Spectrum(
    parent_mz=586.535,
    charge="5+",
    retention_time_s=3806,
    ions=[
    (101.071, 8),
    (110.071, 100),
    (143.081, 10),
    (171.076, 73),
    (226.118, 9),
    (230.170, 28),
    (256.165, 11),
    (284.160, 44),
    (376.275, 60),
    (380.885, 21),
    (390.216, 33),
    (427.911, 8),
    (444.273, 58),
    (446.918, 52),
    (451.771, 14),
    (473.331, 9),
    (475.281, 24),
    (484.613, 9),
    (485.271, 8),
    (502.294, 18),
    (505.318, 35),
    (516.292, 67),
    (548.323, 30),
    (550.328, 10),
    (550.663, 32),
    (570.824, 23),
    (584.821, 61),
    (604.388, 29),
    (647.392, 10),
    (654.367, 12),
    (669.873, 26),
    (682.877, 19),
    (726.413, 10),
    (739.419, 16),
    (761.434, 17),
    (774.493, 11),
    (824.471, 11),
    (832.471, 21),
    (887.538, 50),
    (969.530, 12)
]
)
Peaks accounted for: 376.275 y(1) +K[TMT6plex]; 548.323 y(3) +GD; 647.392 y(4) +V; 761.434 y(5) +N; 832.471 y(6) +A; 969.530 y(7) +H; 485.271 y(7)^2; 654.367 y(10)^2 +PQL; 682.877 y(11)^2 +G; 739.419 y(12)^2 +L; 824.471 y(14)^2 +GI; 451.771 b(4)^2; 516.292 b(5)^2 +E; 584.821 b(6)^2 +H; 390.216 b(6)^3; 427.911 b(7)^3 +L; 669.873 b(8)^2 +G; 446.918 b(8)^3; 726.413 b(9)^2 +I; 484.613 b(9)^3; 226.118 internal PQ; 101.071 immonium Q; 110.071 immonium H; 230.170 cleaved tag
Leading candidate: [TMT6plex]-K[TMT6plex]GEEEHLGILGPQLHANVGDK[TMT6plex]
Estimated probability: 99%
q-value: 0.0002
Source protein: ferroxidase (CP, A0AAA9T0U0)
Position in protein: 789-809
Neutral mass: 2927.639 Da
Residues whose order the peaks leave open: K1-E4, P12-L14, G19-D20

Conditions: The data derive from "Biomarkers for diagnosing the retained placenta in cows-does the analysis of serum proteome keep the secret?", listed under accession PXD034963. The sample comes from Bos taurus. Sample details: material: serum; time: 12-24 h after calving; mixed groups: retained placenta and physiologic puerperium samples plus pooled internal standard. Enzymatic digestion was performed using trypsin. Measurements were performed with Q Exactive as the instrument.